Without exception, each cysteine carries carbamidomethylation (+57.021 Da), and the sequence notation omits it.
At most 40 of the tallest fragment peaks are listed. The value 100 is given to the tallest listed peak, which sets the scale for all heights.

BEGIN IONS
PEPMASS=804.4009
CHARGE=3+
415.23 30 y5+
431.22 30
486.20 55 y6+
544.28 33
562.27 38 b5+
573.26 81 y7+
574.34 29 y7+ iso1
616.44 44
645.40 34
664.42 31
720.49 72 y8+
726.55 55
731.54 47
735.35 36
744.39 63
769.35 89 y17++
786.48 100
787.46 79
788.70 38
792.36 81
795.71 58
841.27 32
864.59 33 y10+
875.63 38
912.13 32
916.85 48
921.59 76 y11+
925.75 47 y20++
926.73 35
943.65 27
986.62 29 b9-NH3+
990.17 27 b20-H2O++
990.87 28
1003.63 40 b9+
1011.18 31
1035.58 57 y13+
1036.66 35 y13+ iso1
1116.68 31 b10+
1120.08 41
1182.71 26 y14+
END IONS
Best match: EAM(+15.99)TLTVLQILM(+15.99)GGGGSFSAGGPGK
Conf.: 0.99
Alternative assignments: none
Monoisotopic mass: 2410.1872 Da
Precursor mass error: -2.6 ppm
Intensity explained: 43%
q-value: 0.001
Measured neutral mass: 2410.181 Da
Order not shown by the fragments: E1-L5, T6-L8, G16-S17, G21-K25

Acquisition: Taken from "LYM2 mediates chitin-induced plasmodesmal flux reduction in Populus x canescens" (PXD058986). This one is from Populus tremula x Populus alba. Experimental condition: strain: INRA 717-1B4; material: leaf; extract: chitin bead affinity pull-down, SDS-PAGE gel slice in-gel tryptic digest. Digestion enzyme: trypsin. Spectra from LTQ Orbitrap Velos. Fragment tolerance: 0.5 m/z.